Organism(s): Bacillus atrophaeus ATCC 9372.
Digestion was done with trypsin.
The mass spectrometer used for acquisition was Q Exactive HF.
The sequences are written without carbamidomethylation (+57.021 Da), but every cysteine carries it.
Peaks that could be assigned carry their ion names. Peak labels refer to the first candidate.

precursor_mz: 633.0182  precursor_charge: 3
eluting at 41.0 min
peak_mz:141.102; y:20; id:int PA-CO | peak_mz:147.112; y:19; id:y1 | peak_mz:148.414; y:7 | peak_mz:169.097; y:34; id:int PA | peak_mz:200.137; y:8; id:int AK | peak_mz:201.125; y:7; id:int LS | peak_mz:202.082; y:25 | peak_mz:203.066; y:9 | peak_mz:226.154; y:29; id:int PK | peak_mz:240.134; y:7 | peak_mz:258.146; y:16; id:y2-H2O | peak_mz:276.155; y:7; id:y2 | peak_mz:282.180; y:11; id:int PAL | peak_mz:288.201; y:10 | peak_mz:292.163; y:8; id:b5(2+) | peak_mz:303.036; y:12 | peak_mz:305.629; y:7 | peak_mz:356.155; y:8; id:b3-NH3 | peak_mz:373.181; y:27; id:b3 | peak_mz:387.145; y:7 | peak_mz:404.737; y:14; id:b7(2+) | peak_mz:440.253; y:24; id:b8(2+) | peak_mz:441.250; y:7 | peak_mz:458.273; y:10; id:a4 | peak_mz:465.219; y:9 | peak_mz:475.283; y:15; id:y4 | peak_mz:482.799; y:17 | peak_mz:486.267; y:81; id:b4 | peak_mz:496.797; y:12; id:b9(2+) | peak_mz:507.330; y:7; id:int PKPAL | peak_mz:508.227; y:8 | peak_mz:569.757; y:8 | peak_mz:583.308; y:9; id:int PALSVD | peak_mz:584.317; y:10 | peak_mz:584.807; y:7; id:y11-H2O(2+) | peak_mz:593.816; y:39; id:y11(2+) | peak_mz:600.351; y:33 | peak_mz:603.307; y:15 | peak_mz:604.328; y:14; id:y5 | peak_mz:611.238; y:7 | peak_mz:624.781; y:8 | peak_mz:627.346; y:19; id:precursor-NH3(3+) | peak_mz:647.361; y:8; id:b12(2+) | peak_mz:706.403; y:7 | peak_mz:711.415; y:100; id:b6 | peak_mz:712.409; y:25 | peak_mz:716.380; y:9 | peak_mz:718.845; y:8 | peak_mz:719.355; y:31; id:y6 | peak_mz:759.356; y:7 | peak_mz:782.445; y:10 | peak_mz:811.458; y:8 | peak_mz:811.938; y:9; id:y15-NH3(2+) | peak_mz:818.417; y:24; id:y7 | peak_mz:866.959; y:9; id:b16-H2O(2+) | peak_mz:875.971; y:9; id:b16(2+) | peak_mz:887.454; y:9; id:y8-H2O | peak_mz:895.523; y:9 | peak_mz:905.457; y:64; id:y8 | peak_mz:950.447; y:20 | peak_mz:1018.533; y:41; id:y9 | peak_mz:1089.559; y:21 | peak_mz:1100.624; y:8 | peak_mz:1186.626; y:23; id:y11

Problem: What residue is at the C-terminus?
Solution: Lysine, written K.

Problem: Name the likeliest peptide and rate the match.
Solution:
* TRDIPKPALSVDEAKEK, probability 0.99

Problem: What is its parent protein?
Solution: Spore membrane component (BATR1942_09340, A0ABM5LYI6), residues 369 to 385.

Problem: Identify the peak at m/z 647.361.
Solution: Ion b12(2+) is the peak at m/z 647.361: the first 12 residues (TRDIPKPALSVD), charge 2+.

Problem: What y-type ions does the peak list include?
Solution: y1, y2, y4, y5, y6, y7, y8, y9 and y11.